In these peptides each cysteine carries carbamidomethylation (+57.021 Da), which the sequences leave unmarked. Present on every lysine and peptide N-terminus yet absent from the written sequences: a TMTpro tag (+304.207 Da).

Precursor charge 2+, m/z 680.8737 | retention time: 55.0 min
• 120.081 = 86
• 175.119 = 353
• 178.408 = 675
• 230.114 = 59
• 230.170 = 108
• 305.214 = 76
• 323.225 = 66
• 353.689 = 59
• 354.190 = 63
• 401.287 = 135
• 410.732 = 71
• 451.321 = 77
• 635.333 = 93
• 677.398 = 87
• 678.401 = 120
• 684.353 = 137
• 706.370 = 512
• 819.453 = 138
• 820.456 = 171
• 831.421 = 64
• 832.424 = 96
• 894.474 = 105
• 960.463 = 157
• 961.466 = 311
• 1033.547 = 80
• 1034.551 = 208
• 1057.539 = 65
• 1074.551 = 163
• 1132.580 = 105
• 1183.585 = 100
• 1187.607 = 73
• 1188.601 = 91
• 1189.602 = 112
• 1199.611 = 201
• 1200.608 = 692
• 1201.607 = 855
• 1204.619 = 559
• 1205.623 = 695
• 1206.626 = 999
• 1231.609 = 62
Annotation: {"175.119": "y1", "960.463": "b5", "684.353": "b3", "401.287": "y3", "677.398": "y5", "120.081": "Imm-F", "305.214": "whole tag", "831.421": "b4"}
Suggested sequence: YSEFELLR
Confidence: probable
PTMs: only the fixed ones
Elemental formula: C57[13C]7H98N12[15N]2O18
Intensity explained: 12%
Bonds covered: 4 of 7
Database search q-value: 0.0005
Species: Homo sapiens
Stretches of unproven order: Y1-E3

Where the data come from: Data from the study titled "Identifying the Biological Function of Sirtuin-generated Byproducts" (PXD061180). Taxon: Homo sapiens. The sample: strain: HCT116; material: cell lysate; extract: soluble fraction after 48-58 °C heat gradient; multiplexed treatments: water control, O-acetyl-ADP-ribose, ADP-ribose, nicotinamide, NAD, AMP (1 mM each). Protein digestion was performed with trypsin. The fragmentation method was HCD, and the measurements were made on Orbitrap Fusion Lumos.